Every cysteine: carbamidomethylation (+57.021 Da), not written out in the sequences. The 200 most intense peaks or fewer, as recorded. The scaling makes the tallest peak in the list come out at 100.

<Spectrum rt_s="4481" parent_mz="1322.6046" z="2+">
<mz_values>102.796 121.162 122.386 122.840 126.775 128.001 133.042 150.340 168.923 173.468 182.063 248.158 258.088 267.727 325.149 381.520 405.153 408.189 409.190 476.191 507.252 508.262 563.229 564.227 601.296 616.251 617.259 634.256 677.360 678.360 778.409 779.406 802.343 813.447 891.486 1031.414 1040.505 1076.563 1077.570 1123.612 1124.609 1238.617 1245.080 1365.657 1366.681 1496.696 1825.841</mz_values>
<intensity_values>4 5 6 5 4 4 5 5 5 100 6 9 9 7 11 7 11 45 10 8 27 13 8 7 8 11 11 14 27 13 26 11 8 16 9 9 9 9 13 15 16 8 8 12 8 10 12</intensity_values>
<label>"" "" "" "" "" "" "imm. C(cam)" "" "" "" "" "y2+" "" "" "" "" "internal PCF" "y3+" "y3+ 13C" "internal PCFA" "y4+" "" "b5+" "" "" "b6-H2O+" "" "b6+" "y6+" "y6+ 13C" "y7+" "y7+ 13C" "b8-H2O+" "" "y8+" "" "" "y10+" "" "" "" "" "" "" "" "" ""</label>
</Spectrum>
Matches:
1. TGPCFASVSNQMCQGQLTGIVCTK - 0.90
PTMs: only the fixed ones
Molecular formula: C108H178N32O37S4
Precursor mass error: +1.2 ppm
Share of listed intensity explained: 42%
Backbone bonds with an ion: 9 of 23
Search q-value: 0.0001
Precursor neutral mass: 2643.195 Da

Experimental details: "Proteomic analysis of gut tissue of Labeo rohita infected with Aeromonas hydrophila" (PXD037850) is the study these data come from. The sample originates from Labeo rohita. SDS lysis, FASP trypsin digestion, C18 tip cleanup; 1 ug peptides on Easy-nLC 1200 with Orbitrap Fusion, 120 min gradient, DDA, label-free quantification. Digestion enzyme: trypsin. Recorded with HCD fragmentation (instrument: Orbitrap Fusion).